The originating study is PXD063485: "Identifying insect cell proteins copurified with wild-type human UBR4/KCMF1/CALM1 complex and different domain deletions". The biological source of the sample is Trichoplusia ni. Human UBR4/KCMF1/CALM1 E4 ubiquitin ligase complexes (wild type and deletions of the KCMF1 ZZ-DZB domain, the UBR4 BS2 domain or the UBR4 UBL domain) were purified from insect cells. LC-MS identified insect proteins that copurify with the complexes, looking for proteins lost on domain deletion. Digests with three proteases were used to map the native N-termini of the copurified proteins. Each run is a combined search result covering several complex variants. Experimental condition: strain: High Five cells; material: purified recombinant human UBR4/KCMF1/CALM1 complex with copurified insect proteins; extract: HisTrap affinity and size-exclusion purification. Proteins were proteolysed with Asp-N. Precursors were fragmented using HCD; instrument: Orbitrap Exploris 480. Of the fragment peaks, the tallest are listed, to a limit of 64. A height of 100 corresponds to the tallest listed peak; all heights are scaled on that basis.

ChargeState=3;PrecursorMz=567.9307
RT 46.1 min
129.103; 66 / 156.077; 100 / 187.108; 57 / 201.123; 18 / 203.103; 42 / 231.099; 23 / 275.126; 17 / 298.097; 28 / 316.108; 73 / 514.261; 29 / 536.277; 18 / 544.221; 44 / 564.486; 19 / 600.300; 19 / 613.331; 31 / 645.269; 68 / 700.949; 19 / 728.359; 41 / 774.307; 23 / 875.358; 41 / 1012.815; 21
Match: DVKQEAGVTETDLC(cam)H 99%
Modified residues: carbamidomethylation on C14 | Formula: C69H112N20O28S | Species: Trichoplusia ni | Precursor neutral mass: 1700.770 Da | Order not fixed by the main ion series: D1-E5, A6-G7, D12-L13
Peak annotations: 156.077 (y1) | 187.108 (a2) | 201.123 (VT internal) | 203.103 (TE-28 internal) | 231.099 (TE internal) | 298.097 (y2-18) | 316.108 (y2) | 544.221 (y4) | 600.300 (b5) | 645.269 (y5) | 728.359 (b7) | 774.307 (y6) | 875.358 (y7)